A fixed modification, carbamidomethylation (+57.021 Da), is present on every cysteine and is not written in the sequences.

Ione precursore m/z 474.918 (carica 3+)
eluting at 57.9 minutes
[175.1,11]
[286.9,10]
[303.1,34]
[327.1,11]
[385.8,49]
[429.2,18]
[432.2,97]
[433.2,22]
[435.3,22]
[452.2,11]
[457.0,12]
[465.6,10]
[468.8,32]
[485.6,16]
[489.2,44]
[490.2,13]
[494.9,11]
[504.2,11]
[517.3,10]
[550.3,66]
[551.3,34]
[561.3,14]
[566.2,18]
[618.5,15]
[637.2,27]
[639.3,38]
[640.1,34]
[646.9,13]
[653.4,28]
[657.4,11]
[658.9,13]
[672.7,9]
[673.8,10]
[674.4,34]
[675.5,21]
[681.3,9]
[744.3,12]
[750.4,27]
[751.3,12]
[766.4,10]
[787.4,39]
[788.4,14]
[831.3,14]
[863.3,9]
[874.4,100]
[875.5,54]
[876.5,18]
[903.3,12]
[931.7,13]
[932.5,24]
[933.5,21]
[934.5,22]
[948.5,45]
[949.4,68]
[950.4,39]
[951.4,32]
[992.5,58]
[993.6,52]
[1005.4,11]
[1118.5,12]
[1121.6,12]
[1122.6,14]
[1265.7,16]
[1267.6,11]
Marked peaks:
- y1, 175.1
- y3, 435.3
- y4, 566.2
- y5, 653.4
- y5^2+, 327.1
- y6, 766.4
- z4, 550.3
- z5, 637.2
- z6, 750.4
- z8, 992.5
- z9, 1121.6
- b5, 657.4
- b6^2+, 385.8
- b7^2+, 429.2
- b8^2+, 494.9
- c2, 303.1
- c3, 432.2
- c4, 561.3
- c5, 674.4
- c6, 787.4
- c7, 874.4
- c8, 1005.4
- c9, 1118.5
- c10, 1265.7
- z10^2+ or b5-18, 639.3
- prec-18^3+, 468.8
Proposed sequence: EREEILSMIFR
Reliability: near certain
Alternative assignments: none
Chemical formula: C62H103N17O19S | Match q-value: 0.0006 | Measured neutral mass: 1421.732 Da | Order taken from the database: E1-R2

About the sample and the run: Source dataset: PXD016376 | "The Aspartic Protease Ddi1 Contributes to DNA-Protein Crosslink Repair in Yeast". The material is from Saccharomyces cerevisiae. Protein digestion was performed with trypsin. How were the spectra acquired? On Orbitrap Fusion, using EThcD. The fragment scans are low resolution (about ±0.5 m/z).